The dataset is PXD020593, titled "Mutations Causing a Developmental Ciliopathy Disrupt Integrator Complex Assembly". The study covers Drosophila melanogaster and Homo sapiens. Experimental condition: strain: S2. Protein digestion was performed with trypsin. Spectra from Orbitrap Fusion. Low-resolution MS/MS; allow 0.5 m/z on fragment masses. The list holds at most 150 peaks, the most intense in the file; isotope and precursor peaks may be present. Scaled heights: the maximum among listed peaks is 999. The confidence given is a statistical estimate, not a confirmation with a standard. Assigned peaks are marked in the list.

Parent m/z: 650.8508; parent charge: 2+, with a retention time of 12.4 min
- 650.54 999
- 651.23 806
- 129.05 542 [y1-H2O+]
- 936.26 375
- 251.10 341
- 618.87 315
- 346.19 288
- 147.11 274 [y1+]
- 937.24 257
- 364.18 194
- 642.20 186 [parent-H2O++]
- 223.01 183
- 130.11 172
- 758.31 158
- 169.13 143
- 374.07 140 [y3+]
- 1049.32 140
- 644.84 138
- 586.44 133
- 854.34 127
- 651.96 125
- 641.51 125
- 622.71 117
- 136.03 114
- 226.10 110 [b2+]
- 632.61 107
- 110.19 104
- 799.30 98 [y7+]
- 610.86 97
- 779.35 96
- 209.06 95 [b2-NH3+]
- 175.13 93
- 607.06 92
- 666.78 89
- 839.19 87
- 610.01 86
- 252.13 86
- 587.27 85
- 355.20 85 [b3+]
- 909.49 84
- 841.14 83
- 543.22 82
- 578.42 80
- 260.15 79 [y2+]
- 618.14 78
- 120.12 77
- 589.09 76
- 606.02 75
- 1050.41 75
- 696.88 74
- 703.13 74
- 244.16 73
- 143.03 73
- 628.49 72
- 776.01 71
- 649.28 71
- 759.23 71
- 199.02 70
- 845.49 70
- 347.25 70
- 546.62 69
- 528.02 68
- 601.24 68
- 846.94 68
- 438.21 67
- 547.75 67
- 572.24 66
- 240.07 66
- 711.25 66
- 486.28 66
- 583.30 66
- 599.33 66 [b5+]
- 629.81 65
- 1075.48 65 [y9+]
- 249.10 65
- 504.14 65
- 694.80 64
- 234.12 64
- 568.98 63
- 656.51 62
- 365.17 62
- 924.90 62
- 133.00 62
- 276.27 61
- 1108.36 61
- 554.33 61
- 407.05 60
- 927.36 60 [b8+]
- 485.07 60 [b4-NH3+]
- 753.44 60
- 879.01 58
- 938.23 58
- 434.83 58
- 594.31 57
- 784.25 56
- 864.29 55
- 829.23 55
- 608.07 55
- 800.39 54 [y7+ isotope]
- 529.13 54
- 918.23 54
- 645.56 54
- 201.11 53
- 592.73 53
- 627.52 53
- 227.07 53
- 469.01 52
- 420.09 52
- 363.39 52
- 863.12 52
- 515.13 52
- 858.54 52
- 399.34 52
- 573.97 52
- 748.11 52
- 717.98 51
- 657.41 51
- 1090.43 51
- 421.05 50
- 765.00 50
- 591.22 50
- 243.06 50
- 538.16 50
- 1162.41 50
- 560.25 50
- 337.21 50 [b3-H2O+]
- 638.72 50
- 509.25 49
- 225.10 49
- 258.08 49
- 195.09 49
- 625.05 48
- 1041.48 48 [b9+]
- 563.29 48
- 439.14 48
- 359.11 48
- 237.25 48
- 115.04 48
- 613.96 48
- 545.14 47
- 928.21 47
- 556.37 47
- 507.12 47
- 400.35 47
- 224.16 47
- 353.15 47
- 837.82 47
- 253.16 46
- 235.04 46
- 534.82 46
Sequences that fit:
1. KPEM[Oxidation]PNTINLK (near certain, 99%)
Share of listed intensity explained: 14%; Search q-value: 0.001; Protein's organism: Drosophila melanogaster; Stretches of unproven order: K1-P2, N6-I8